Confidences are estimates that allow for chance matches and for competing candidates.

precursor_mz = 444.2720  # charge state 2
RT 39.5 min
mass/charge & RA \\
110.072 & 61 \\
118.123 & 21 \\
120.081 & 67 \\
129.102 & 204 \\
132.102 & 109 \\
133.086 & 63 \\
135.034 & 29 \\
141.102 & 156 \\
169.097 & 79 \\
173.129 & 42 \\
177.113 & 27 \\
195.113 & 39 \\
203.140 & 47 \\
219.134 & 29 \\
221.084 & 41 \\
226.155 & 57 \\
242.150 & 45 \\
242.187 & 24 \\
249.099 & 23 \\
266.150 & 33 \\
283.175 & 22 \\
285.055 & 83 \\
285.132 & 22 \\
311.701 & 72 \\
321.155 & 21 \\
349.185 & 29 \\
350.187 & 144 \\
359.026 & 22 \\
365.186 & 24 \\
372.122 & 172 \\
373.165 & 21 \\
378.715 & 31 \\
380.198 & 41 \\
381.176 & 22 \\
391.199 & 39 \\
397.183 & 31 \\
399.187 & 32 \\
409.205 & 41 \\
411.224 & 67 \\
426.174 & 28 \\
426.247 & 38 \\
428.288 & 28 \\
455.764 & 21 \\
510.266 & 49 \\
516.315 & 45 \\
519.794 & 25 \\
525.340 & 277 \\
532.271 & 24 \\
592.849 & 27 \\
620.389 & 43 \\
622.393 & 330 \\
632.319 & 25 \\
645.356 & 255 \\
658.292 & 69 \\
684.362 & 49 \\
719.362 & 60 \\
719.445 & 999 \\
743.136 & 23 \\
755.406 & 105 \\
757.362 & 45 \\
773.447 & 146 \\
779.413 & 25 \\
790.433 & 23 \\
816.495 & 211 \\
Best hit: APPPPPKAL, very high
Chemical formula: C43H70N10O10 | Calculated monoisotopic mass: 886.5276 Da | Precursor mass error: +2.0 ppm | Bond coverage: 7 of 8 | Taxon: Homo sapiens | Measured neutral mass: 886.529 Da
Matched peaks:
132.102,y(1)
203.140,y(2)
428.288,y(4)
525.340,y(5)
622.393,y(6)
311.701,y(6)^2+
719.445,y(7)
816.495,y(8)
169.097,b(2)
266.150,b(3)
141.102,a(2)
195.113,internal PP
226.155,internal PK

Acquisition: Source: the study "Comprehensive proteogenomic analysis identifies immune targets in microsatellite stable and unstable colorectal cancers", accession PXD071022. The sample analysed here came from Homo sapiens. Conditions of this sample: material: primary tumor tissue (colon); clinical group: mucinous adenocarcinoma; extract: HLA class I peptides (W6/32 immunoprecipitation). Take into account that no protease digestion was applied to these peptides. Instrument used: Orbitrap Ascend.